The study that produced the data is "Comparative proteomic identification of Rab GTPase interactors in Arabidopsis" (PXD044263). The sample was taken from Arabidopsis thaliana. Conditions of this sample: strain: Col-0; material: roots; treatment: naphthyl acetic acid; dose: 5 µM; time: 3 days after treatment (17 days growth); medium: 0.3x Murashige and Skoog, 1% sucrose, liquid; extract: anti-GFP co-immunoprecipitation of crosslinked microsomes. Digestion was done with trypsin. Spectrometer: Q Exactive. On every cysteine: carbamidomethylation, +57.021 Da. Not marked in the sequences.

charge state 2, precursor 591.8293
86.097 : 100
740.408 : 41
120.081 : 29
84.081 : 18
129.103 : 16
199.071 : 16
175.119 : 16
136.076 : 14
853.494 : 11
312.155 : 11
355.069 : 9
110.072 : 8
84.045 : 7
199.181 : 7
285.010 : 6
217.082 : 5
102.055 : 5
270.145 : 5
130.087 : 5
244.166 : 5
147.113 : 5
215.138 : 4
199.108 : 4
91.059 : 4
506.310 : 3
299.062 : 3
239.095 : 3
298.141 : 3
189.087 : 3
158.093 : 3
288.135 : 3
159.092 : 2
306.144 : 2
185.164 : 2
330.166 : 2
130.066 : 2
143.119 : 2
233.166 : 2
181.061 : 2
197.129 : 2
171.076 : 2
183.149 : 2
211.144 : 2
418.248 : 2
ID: ESLIFSAFLR, high
Modifications: none | Elemental formula: C56H87N13O15 | Theoretical neutral mass: 1181.6445 Da | Precursor mass error: -0.3 ppm | Matched intensity: 65% | Cleavages seen: 5 of 9 | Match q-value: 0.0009 | Residues the ladder does not order: E1-S2, F5-S6, A7-L9
Marked peaks: y1 at 175.119; y4 at 506.310; y6 at 740.408; y7 at 853.494; b2 at 217.082; b3 at 330.166; y1-NH3 at 158.093; y3-NH3 at 418.248; b2-H2O at 199.071; b3-H2O at 312.155; a1 at 102.055; a2 at 189.087; FSA-H2O internal at 288.135; FSA internal at 306.144; imm(E-H2O) at 84.045; imm(L/I) at 86.097; imm(F) at 120.081